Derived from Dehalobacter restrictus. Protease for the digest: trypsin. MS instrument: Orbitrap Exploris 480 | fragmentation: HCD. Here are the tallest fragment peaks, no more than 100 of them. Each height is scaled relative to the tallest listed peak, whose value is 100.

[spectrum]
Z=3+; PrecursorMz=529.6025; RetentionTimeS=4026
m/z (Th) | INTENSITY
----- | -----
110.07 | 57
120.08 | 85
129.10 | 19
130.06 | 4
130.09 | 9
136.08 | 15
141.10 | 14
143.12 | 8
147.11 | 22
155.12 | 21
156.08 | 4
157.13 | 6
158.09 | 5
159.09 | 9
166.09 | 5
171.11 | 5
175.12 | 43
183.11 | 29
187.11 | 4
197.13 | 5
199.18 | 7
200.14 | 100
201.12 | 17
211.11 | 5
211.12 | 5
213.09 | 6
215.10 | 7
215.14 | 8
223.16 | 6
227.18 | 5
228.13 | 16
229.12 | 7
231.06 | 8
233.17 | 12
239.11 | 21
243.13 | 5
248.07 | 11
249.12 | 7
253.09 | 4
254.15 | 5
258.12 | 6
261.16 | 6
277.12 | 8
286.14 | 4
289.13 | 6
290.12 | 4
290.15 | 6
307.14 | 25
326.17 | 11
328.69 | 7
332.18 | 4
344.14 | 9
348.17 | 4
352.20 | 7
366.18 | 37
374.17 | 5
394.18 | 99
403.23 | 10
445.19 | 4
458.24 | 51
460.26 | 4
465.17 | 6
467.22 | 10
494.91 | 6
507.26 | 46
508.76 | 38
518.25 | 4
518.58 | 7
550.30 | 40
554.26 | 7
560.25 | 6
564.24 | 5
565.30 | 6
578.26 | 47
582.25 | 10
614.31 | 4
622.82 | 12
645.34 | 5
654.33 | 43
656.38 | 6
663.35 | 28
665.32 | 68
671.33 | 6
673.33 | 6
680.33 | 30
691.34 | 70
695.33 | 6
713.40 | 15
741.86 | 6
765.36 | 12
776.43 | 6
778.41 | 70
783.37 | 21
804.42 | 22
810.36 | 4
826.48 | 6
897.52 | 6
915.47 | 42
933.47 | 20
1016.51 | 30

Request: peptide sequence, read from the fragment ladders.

The neutral mass calculated from the precursor m/z 529.6025 and charge 3+ is 1585.786 Da.

y-ion ladder, read starting at the C-terminus, from H2O plus a proton (19.018):
y1 147.11: +128.09 = K
y2 307.14: +160.03 = C(+57.02)
y3 394.18: +87.04 = S
y4 507.26: +113.08 = L/I
y5 654.33: +147.07 = F
y6 783.37: +129.04 = E
MH+ exceeds the last y ion by 803.42, corresponding to a gap of unknown composition

b ions in order from the N-terminus, measured from a proton (1.007):
b2 229.12: +228.11 = a gap that may be D + L/I, or E + V, or M + P (this step gives no order)
b3 366.18: +137.06 = H
b5 578.26: +212.08 = a gap that may be D + P (this step gives no order)
b6 691.34: +113.08 = L/I
b7 804.42: +113.08 = L/I
b8 933.47: +129.05 = E

Together the steps give (228.11 Da)H(212.08 Da)LLEFLSC[+57.0215]K, with each open stretch written as its mass. Any L could be I.

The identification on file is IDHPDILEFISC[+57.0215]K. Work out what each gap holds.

- ID: calculated 228.111, observed 228.11
- PD: calculated 212.080, observed 212.08
Peptide mass: 1585.781 Da (calculated).

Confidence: confident, 99%
Identified fragments:
| m/z | ion |
|---|---|
| 394.18 | y3 |
| 120.08 | Imm-F |
| 691.34 | b6 |
| 110.07 | Imm-H |
| 578.26 | b5 |
| 507.26 | y4 |
| 654.33 | y5 |
| 366.18 | b3 |
| 663.35 | a6 |
| 307.14 | y2 |
| 147.11 | y1 |
| 804.42 | b7 |
| 783.37 | y6 |
| 933.47 | b8 |
| 129.10 | y1-H2O |
| 201.12 | a2 |
| 233.17 | int(FI-CO) |
| 765.36 | y6-H2O |
| 248.07 | int(SC[+57.0215]) |
| 326.17 | int(PDI) |
| 130.09 | y1-NH3 |
| 215.14 | int(LE-CO) |
| 277.12 | int(EF) |
| 229.12 | b2 |
| 199.18 | int(IL-CO) |
| 249.12 | int(EF-CO) |
| 213.09 | int(PD) |
| 673.33 | b6-H2O |
| 671.33 | y11-NH3++ |
| 289.13 | y2-H2O |
| 465.17 | int(DHPD) |
| 776.43 | a7 |
| 261.16 | int(FI) |
| 560.25 | b5-H2O |
| 243.13 | int(LE) |
| 211.11 | b2-H2O |
| 227.18 | int(IL) |
| 348.17 | b3-H2O |
| 253.09 | int(DH) |
| 290.12 | y2-NH3 |